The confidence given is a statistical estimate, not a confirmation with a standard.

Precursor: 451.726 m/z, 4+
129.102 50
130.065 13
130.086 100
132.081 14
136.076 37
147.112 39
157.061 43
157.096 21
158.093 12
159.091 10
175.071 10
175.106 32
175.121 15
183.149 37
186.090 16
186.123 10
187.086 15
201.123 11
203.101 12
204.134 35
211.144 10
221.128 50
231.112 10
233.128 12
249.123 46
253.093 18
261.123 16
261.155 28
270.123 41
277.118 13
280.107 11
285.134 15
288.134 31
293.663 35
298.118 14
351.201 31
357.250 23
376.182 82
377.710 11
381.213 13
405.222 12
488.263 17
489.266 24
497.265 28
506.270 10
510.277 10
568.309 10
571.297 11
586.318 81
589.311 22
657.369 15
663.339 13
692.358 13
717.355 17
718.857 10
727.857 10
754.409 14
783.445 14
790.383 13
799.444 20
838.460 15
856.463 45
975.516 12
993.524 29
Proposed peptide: TTFENAFHGPLHTFGK
Reliability: high, 99%
Matched intensity: 37% | Bond coverage: 10 of 15 | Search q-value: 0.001 | Stretches of unproven order: N5-F7, P10-L11, H12-T13
Peak identities: y1-18 at 129.102, y1-17 at 130.086, y1 at 147.112, a2 at 175.106, y2-18 at 186.123, b2 at 203.101, y2 at 204.134, y3 at 351.201, internal-HGPL at 405.222, y9-18(2+) at 488.263, y9(2+) at 497.265, y5-18 at 571.297, y5 at 589.311, y12(2+) at 663.339, y13-18(2+) at 718.857, y13(2+) at 727.857, y7 at 799.444, y8-18 at 838.460, y8 at 856.463, y9-18 at 975.516, y9 at 993.524

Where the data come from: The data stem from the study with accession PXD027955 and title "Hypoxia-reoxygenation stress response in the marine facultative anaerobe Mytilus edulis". Sample source (organism): Mytilus edulis. Experimental condition: material: digestive gland mitochondria; extract: phosphoprotein enrichment; treatment: hypoxia-reoxygenation (10 min anoxia, 15 min reoxygenation). Enzyme used for proteolysis: trypsin. Mass spectrometer used: Q Exactive.